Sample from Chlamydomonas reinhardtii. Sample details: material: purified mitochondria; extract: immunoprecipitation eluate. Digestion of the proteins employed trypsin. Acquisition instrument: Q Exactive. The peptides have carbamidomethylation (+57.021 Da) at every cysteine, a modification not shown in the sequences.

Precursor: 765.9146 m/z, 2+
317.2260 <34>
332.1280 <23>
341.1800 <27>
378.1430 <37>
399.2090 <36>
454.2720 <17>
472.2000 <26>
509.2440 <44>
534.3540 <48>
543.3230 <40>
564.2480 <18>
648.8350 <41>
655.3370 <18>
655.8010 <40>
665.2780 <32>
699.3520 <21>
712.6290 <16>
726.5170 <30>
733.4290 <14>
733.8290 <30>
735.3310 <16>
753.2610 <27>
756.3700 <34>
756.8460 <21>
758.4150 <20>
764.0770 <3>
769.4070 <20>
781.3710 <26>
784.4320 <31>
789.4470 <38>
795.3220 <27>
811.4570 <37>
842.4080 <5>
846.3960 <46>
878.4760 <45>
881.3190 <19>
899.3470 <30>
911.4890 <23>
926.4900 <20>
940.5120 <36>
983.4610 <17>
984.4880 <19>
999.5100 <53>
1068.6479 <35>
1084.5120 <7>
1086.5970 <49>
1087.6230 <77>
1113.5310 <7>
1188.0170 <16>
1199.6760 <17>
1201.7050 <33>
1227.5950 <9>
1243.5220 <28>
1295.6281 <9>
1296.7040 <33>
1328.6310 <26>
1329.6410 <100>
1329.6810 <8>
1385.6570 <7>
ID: EMAIPISQQTAITK
Probability: 0.90
PTMs: none; Mass error: +1.5 ppm; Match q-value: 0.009; Source protein: Band 7 domain-containing protein (CHLRE_19g750847v5, A0A2K3CNF3); Residues: 123-136; Organism: Chlamydomonas reinhardtii
Explained peaks:
b(3)	332.1280
b(6)	655.3370
y(7)	789.4470
y(10)	1086.5970
y(11)	1199.6760